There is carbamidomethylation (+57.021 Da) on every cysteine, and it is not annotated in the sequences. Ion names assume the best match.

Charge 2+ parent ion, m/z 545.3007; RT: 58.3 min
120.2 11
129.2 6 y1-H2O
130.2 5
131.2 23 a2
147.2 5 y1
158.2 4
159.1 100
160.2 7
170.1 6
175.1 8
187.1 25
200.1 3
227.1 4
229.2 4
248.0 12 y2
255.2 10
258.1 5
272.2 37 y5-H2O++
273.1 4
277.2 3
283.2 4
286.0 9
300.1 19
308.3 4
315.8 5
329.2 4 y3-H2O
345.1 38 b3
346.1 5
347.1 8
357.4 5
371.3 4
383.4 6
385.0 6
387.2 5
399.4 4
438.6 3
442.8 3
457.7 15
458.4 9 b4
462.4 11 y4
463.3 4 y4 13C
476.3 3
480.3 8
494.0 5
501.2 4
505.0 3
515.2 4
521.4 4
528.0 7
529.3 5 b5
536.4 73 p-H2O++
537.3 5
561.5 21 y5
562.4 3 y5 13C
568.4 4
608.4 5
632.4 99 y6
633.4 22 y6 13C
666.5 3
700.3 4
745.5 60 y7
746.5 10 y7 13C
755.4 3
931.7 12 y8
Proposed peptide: SAWIAVDVTK (0.99)
Theoretical neutral mass: 1088.5866 Da; Mass error: +0.2 ppm; Organism: Methylorubrum extorquens; Measured neutral mass: 1088.587 Da

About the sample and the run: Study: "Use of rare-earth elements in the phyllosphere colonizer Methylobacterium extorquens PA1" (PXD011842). This one is from Methylorubrum extorquens PA1. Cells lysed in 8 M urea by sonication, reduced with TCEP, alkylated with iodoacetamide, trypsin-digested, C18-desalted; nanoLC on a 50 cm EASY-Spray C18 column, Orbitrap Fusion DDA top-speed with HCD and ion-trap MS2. Digested with trypsin. Acquisition details: instrument Orbitrap Fusion, fragmentation HCD. MS2 resolution: low (0.5 m/z tolerance).